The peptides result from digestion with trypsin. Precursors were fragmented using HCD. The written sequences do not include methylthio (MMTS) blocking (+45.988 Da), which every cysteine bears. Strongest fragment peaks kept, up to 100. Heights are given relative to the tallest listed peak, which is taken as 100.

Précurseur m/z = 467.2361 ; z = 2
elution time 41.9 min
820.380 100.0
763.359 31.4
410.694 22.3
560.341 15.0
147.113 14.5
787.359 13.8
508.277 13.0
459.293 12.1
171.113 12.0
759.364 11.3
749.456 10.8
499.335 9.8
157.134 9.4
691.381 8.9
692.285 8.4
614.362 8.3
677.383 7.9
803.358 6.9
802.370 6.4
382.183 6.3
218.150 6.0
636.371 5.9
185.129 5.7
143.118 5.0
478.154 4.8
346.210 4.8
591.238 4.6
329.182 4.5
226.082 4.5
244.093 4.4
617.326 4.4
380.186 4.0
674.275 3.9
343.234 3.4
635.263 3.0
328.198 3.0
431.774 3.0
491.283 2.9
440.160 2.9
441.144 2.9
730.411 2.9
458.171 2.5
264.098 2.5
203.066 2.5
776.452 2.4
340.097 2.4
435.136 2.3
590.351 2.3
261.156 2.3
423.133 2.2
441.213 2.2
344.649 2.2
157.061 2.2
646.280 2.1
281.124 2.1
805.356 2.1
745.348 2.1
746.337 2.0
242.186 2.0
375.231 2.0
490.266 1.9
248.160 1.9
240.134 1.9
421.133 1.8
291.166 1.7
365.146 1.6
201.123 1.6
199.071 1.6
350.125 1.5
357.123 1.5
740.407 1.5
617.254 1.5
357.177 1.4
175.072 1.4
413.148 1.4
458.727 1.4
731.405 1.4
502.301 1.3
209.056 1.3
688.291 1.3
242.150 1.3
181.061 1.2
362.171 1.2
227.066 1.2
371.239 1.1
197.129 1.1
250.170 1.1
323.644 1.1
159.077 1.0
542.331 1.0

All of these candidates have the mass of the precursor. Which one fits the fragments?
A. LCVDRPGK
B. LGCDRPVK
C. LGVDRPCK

Chosen: B (LGCDRPVK).

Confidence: 99%
Matched peaks: {"a2": 143.118, "y1": 147.113, "b2": 171.113, "int(PV)": 197.129, "y4^2": 250.170, "y3": 343.234, "b6^2": 344.649, "y6^2": 382.183, "y7^2": 410.694, "int(CDR)": 421.133, "b4": 435.136, "p-17^2": 458.727, "int(GCDR)": 478.154, "y4": 499.335, "b5": 591.238, "y5": 614.362, "b6": 688.291, "y6-18": 745.348, "y6-17": 746.337, "a7": 759.364, "y6": 763.359, "b7": 787.359, "y7-18": 802.370, "y7-17": 803.358, "y7": 820.380}
Probably mixed in: ENMTLQAK/2 at m/z 467.74, with y2 218.150, b2 244.093, y3 346.210, y4 459.293, y5 560.341, y6 691.381